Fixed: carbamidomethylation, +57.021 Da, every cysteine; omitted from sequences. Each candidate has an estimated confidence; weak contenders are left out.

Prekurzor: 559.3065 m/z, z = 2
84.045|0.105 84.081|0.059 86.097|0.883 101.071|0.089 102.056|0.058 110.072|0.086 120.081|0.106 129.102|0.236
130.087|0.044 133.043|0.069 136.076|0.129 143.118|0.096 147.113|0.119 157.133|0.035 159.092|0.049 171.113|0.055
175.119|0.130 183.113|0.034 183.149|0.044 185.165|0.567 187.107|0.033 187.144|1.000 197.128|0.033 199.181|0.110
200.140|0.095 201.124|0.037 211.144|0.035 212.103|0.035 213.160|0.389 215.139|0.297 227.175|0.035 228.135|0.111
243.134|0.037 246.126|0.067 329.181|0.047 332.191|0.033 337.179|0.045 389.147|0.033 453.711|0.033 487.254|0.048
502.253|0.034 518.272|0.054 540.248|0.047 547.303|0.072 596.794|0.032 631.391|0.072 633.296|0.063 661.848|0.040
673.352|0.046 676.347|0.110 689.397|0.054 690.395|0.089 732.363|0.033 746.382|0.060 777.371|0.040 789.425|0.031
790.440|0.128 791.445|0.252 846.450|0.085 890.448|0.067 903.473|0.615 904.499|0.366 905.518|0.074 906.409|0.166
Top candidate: TLGGLEMQIR
Estimated probability: 0.99
Modifications: none | Monoisotopic mass: 1116.5961 Da | Cleavages seen: 6 of 9 | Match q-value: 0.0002 | Protein match: Hypoxia up-regulated protein 1 (PSYICH_LOCUS4985, A0A9P0CK86) | Species: Psylliodes chrysocephalus | Order not shown by the fragments: T1-L2, M7-I9
Peak assignments:
84.045	immonium E-H2O
86.097	immonium L/I
101.071	immonium Q
102.056	immonium E
143.118	internal-LG-CO
171.113	internal-LG
175.119	y1
187.144	a2
197.128	b2-H2O
215.139	b2
228.135	internal-LGG
243.134	internal-LE
329.181	b4
389.147	internal-EMQ
547.303	y4
676.347	y5
789.425	y6
846.450	y7
903.473	y8
Likely also present: VICIDWNAK (2+, m/z 559.79): y1 147.113, b2 213.160, y3 332.191, y4 518.272, y5 633.296, y6 746.382, y7 906.409

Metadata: Origin (species): Psylliodes chrysocephalus. The peptides come from proteins digested with trypsin. Fragmentation was carried out by HCD, with Q Exactive as the instrument.